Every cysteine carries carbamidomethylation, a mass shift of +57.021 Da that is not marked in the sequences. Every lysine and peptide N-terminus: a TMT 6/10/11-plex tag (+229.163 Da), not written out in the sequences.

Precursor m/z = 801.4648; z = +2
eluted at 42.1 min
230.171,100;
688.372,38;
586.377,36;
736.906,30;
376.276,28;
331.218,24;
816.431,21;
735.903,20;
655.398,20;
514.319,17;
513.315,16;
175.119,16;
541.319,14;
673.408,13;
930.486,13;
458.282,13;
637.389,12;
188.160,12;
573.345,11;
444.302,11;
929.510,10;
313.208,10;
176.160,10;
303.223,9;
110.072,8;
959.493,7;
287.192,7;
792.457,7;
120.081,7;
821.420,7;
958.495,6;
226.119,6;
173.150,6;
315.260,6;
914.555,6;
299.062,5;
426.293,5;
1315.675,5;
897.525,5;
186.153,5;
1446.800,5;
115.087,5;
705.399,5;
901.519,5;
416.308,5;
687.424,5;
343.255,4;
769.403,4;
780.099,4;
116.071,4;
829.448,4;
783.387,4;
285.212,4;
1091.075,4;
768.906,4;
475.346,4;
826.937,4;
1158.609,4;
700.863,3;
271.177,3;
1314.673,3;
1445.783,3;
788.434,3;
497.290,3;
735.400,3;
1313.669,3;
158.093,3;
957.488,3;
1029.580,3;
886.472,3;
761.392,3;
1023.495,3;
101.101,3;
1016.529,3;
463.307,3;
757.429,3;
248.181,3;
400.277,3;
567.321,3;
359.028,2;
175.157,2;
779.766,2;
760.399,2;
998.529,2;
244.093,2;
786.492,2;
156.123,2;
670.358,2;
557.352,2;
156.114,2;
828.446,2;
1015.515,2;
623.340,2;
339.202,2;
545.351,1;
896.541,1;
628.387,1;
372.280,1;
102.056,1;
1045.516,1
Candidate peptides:
1. TLEDQLSE[Dehydrated]VK [weak]
2. TLEDQLS[Dehydrated]EVK [very weak]
Protein's organism: Mus musculus
Assigned peaks for the leading candidate: 376.28 [y1] | 475.35 [y2] | 586.38 [y3] | 673.41 [y4] | 786.49 [y5] | 914.56 [y6] | 1029.58 [y7] | 331.22 [b1] | 444.30 [b2] | 573.35 [b3] | 688.37 [b4] | 816.43 [b5] | 929.51 [b6] | 655.40 [y4-H2O] | 896.54 [y6-H2O] | 897.53 [y6-NH3] | 426.29 [b2-H2O] | 670.36 [b4-H2O] | 998.53 [b7-H2O] | 303.22 [a1] | 416.31 [a2] | 545.35 [a3] | 788.43 [a5] | 901.52 [a6] | 792.46 [precursor-H2O++] | 102.06 [Imm-E] | 230.17 [whole tag]

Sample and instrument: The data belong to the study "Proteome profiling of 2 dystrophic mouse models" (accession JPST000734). The biological source of the sample is Mus musculus. Recorded for this sample: strain: C57BL/6 background; material: tibialis anterior muscle; health: mixed: healthy and Duchenne muscular dystrophy models; time: 80 weeks of age; multiplexed genotypes: wild type, mdx, mdx52 (3 mice each); fraction: IEF fraction 38. enzyme=trypsin. MS instrument: Q Exactive | fragmentation: HCD.